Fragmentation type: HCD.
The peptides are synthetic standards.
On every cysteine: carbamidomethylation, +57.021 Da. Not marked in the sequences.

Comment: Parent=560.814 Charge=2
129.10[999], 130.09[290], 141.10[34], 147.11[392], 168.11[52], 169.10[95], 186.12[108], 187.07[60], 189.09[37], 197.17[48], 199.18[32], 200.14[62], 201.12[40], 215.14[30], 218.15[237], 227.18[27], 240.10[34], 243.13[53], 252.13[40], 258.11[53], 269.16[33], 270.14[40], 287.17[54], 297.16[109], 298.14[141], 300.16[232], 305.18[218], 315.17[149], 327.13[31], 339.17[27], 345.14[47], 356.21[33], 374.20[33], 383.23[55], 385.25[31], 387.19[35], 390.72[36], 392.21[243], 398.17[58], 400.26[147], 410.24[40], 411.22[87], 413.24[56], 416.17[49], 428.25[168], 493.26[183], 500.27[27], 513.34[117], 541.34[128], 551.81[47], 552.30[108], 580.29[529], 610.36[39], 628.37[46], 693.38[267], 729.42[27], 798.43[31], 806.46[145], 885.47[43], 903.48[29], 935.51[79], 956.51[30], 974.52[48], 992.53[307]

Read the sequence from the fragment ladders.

At charge 2+, a precursor m/z of 560.814 gives a neutral mass of 1119.613 Da.

For the y series, read from the C-terminus and start from water plus a proton (19.018):
y1 147.11: +128.09 = K
y2 218.15: +71.04 = A
y3 305.18: +87.03 = S
y4 392.21: +87.03 = S
y5 493.26: +101.05 = T
y6 580.29: +87.03 = S
y7 693.38: +113.09 = L/I
y8 806.46: +113.08 = L/I
y9 935.51: +129.05 = E
y10 992.53: +57.02 = G
Gap from the last y ion to MH+: 128.09 = K

b series read N-terminus first; origin at a proton (1.007):
b2 186.12: +185.11 = a gap consistent with G + K
b3 315.17: +129.05 = E
b4 428.25: +113.08 = L/I
b5 541.34: +113.09 = L/I
b6 628.37: +87.03 = S
b7 729.42: +101.05 = T
b9 903.48: +174.06 = maybe S + S
b10 974.52: +71.04 = A
Taking water and the last b ion from MH+ leaves 128.09 = K

The sequence assigned to this spectrum is KGELISTSSAK, and its computed mass is 1119.614 Da. Telling L from I takes more than these masses.

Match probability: 99%
Ions assigned:
129.10	y1-H2O+
130.09	y1-NH3+
147.11	y1+
168.11	b2-H2O+
169.10	b2-NH3+
186.12	b2+
187.07	int GE
189.09	int ST
199.18	int LI-CO
200.14	y2-H2O+
201.12	y2-NH3+
215.14	int EL-CO
218.15	y2+
227.18	int LI
243.13	int EL
287.17	a3+
297.16	b3-H2O+
298.14	b3-NH3+
300.16	int GEL
305.18	y3+
315.17	b3+
374.20	y4-H2O+
392.21	y4+
400.26	a4+
410.24	b4-H2O+
411.22	b4-NH3+
413.24	int GELI
428.25	b4+
493.26	y5+
513.34	a5+
541.34	b5+
551.81	precursor-H2O++
552.30	precursor-NH3++
580.29	y6+
610.36	b6-H2O+
628.37	b6+
693.38	y7+
729.42	b7+
798.43	b8-H2O+
806.46	y8+
885.47	b9-H2O+
903.48	b9+
935.51	y9+
956.51	b10-H2O+
974.52	b10+
992.53	y10+